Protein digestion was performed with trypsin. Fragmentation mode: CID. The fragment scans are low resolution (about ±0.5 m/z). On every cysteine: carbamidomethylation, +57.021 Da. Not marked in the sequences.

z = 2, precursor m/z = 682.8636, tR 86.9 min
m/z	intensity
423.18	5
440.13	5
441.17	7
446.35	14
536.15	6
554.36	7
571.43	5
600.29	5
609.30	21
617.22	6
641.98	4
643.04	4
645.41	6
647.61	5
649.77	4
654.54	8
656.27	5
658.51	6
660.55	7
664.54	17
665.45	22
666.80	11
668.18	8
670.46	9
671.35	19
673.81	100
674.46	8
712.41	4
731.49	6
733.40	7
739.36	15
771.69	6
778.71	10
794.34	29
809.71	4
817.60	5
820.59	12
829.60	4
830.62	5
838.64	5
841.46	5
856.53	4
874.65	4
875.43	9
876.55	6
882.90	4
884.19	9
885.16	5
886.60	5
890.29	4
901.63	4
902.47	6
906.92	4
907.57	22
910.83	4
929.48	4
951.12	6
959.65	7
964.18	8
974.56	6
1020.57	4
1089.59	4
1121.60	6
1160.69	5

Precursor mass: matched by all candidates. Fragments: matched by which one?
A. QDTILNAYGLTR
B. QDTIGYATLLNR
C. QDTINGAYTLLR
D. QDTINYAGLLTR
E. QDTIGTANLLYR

Result: A, QDTILNAYGLTR.

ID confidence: 99%
Annotated peaks: b4-H2O = 440.13, b4-NH3 = 441.17, y4 = 446.35, b5-NH3 = 554.36, b5 = 571.43, y5 = 609.30, precursor-H2O 2+ = 673.81, b7-NH3 = 739.36, y7 = 794.34, b8-NH3 = 902.47, y8 = 907.57, y9 = 1020.57, b10 = 1089.59, y10 = 1121.60